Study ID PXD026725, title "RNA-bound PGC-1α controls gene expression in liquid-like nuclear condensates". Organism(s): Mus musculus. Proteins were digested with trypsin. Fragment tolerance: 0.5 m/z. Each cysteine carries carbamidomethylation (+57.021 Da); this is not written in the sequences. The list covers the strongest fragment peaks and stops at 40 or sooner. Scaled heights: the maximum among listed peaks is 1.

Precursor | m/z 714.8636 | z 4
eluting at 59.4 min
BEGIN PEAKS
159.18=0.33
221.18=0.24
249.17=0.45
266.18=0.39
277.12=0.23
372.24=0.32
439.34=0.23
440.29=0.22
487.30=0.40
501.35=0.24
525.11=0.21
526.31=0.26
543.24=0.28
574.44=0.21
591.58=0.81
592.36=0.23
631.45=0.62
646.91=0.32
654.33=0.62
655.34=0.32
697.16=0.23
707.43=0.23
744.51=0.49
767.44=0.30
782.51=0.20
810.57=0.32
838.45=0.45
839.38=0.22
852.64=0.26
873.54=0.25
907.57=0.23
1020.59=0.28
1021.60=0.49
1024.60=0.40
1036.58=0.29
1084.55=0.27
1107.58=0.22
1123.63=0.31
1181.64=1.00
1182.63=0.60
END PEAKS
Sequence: HQPYQLNASLFTFQPPDSKDGLPQK (90%)
PTMs: none
Elemental formula: C130H194N34O39
Mass error: +0.4 ppm
Share of listed intensity explained: 41%
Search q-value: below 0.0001
Protein match: Synaptopodin-2 (Synpo2, Q91YE8)
Protein's organism: Mus musculus
Observed mass: 2855.425 Da
Marked peaks: 249.17 is b2-NH3; 266.18 is b2; 372.24 is y3; 526.31 is b4; 591.58 is y11^2; 654.33 is b5; 767.44 is b6; 838.45 is b14^2; 1036.58 is b18^2 or y19-H2O^2; 1084.55 is y10; 1181.64 is y11; 1182.63 is y11+i